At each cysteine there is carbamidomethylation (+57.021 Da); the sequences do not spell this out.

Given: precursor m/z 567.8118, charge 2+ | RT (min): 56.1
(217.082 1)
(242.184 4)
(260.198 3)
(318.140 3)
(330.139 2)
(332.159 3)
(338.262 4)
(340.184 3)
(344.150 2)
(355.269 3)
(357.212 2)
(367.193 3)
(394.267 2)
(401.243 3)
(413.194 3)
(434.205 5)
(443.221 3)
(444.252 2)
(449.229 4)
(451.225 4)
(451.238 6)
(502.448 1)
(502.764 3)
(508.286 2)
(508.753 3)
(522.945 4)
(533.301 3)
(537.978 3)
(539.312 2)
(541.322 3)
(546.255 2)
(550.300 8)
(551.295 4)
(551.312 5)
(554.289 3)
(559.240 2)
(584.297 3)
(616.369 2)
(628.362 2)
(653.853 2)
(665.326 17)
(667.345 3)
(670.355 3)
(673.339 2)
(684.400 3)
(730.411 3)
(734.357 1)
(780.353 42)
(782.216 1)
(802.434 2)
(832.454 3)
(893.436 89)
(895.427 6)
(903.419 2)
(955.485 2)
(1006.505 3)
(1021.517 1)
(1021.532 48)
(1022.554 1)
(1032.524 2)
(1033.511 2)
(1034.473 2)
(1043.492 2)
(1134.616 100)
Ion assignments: b2 242.184; b3 355.269; int KLD 357.212; y3-NH3 434.205; y3 451.225; y8-NH3(2+) 502.764; y4 550.300; y5 665.326; b6 684.400; y6 780.353; y7 893.436; y8 1021.532; precursor 1134.616
Candidates: {"LKLDDVFER": "99%"}
Modified residues: none; Formula: C51H83N13O16; Theoretical neutral mass: 1133.6081 Da; Observed mass: 1133.609 Da; Order taken from the database: F7-R9

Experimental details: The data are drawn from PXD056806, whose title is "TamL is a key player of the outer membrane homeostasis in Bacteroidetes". The specimen is from Flavobacterium johnsoniae. Conditions of this sample: medium: CYE medium. Digested with trypsin. Instrument: timsTOF Pro.